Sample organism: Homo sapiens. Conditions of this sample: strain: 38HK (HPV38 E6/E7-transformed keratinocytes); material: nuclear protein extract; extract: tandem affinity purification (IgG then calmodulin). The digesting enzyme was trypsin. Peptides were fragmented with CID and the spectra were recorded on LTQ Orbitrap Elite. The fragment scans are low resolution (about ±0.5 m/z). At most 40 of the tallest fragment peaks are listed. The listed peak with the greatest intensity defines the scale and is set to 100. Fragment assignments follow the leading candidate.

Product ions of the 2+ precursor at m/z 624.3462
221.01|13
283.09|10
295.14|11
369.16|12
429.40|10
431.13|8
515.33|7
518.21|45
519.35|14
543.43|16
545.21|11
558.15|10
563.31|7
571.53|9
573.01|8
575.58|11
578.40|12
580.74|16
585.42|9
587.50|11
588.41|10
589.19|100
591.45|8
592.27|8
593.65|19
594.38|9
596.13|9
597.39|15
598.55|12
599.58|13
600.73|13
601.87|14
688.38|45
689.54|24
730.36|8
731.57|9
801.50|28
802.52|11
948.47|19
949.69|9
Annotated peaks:
mz,ion
431.13,y4
518.21,y5
688.38,y7
801.50,y8
948.47,y9
730.36,b6
283.09,b2-NH3
543.43,b4-NH3
519.35,y5 isotope
689.54,y7 isotope
802.52,y8 isotope
Suggested sequence: (cam)-KNFIAVSAANR
Estimated probability: 60%
Other contenders: K(cam)NFIAVSAANR, probability 10%; something else, probability 30%
The fragments leave the site open.
Observed mass: 1246.678 Da